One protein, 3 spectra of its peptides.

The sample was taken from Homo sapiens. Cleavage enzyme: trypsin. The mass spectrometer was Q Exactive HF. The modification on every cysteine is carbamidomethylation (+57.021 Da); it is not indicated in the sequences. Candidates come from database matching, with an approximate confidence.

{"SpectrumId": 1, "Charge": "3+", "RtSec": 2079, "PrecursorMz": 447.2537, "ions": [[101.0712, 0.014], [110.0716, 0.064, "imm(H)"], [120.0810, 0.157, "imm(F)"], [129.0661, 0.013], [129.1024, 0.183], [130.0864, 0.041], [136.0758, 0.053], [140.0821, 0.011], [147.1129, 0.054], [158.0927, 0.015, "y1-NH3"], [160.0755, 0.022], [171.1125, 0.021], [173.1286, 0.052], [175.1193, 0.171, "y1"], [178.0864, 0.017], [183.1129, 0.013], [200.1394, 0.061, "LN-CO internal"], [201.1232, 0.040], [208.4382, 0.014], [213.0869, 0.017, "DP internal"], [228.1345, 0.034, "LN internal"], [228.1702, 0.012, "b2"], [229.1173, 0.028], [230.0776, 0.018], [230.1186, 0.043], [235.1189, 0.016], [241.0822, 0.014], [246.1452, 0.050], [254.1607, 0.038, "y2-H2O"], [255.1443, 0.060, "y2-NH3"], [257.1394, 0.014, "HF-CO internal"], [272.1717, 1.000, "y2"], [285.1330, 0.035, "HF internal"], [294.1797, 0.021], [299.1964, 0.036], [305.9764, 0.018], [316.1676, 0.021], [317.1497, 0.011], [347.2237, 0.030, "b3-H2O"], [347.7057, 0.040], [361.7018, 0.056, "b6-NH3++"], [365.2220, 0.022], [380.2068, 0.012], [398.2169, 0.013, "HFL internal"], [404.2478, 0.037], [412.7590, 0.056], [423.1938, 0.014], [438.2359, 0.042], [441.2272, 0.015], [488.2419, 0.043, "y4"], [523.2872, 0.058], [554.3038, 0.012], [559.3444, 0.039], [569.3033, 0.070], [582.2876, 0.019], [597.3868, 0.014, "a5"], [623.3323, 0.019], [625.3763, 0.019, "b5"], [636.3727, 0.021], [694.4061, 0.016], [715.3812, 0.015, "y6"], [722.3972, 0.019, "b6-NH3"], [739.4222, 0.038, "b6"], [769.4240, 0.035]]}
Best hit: VKHFLNITDPR - very high, 99%

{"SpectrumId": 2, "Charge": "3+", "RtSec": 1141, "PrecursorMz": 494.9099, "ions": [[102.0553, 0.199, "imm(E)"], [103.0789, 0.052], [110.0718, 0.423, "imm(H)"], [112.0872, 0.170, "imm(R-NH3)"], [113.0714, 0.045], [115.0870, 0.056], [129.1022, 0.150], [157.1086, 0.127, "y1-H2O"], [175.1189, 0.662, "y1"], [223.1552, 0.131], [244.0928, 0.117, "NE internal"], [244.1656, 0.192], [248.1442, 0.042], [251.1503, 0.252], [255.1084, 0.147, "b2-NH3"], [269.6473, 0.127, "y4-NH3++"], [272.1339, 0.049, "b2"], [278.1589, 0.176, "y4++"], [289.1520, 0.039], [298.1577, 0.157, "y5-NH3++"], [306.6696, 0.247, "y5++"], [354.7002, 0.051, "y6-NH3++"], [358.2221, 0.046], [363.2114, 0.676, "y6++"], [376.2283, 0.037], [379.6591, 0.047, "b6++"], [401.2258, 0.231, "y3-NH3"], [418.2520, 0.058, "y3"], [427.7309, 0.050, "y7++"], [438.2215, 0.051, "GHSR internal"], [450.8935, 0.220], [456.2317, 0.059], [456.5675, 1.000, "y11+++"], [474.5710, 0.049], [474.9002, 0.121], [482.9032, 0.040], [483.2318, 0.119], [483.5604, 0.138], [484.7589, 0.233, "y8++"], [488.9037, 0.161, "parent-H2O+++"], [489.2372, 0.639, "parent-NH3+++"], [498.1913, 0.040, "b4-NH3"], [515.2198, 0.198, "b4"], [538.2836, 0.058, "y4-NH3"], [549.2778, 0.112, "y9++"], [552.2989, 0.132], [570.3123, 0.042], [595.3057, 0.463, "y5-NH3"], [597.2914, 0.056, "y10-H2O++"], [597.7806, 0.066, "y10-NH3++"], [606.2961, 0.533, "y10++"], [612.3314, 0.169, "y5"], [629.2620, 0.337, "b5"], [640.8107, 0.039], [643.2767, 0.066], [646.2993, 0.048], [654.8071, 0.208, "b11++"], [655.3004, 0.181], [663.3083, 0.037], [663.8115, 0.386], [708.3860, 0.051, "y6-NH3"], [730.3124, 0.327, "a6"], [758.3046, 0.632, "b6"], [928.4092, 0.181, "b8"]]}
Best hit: DRNENEIGHSRR - very high, 99%

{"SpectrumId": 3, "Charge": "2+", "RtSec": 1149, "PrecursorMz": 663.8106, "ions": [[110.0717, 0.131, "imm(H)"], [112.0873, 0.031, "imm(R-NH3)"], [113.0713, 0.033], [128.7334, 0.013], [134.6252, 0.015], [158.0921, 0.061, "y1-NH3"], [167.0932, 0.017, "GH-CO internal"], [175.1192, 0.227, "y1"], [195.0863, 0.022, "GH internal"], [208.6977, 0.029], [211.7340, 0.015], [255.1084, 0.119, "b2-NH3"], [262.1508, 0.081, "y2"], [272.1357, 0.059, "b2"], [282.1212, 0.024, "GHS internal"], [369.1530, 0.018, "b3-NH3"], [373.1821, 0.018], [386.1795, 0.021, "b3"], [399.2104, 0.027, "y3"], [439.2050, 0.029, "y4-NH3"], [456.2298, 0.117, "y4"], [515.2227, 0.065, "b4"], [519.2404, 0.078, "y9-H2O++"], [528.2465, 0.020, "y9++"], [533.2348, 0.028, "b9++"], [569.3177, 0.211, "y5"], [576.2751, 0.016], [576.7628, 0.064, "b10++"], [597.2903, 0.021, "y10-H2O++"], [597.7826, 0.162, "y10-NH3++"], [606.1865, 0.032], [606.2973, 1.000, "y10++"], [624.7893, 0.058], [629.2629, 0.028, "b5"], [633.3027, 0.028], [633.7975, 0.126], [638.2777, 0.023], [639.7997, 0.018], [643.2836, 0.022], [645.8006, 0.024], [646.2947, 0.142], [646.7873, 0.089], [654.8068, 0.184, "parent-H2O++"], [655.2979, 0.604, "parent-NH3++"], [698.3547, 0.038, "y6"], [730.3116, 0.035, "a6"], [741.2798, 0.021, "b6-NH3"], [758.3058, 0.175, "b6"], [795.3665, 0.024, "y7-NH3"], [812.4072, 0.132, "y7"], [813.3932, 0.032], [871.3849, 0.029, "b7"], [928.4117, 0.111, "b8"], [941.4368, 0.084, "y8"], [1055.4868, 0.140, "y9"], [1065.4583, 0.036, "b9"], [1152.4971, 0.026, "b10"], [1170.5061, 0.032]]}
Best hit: DRNENEIGHSR - very high, 99%

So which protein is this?
Sideroflexin-2 (SFXN2, Q96NB2).

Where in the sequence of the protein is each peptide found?
VKHFLNITDPR (24-34), DRNENEIGHSR (208-218), DRNENEIGHSRR (208-219).

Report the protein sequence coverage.
7% of the sequence (23 out of 322 residues).